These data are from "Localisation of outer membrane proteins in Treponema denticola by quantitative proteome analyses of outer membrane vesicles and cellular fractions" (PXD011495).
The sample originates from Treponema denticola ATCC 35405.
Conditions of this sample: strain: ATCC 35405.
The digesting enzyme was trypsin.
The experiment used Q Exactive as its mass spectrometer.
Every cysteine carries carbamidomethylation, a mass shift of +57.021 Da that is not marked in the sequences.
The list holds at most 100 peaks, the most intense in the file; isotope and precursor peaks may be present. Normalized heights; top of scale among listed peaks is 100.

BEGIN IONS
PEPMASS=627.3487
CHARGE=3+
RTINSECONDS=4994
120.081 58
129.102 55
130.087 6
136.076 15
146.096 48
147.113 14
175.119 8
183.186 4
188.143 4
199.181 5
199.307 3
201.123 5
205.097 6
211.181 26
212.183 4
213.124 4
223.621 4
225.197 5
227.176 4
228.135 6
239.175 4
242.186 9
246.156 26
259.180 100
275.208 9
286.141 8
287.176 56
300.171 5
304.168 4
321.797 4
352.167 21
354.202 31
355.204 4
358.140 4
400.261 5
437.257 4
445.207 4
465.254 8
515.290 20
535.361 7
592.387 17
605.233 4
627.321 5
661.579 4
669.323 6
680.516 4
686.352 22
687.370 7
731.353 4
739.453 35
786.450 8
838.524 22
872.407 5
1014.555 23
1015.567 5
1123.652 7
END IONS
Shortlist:
  [Delta:H(2)C(2)]-LFIDNGADGLVFGFLKK, fairly high
Calculated mass: 1879.0244 Da; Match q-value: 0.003; Taxon: Treponema denticola; Observed mass: 1879.024 Da; Residues whose order the peaks leave open: L1-F2, N5-G6, D8-L10, F14-L15
Peak assignments: 120.081 (imm(F)), 129.102 (y1-H2O+), 130.087 (y1-NH3+), 147.113 (y1+), 205.097 (int FG), 242.186 (int LK), 259.180 (a2+), 275.208 (y2+), 286.141 (int DGL), 287.176 (b2+), 304.168 (int VFG), 352.167 (int FGF), 400.261 (b3+), 465.254 (int FGFL), 515.290 (b4+), 535.361 (y4+), 592.387 (y5+), 669.323 (b6-NH3+), 686.352 (b6+), 739.453 (y6+), 838.524 (y7+), 1123.652 (y10+)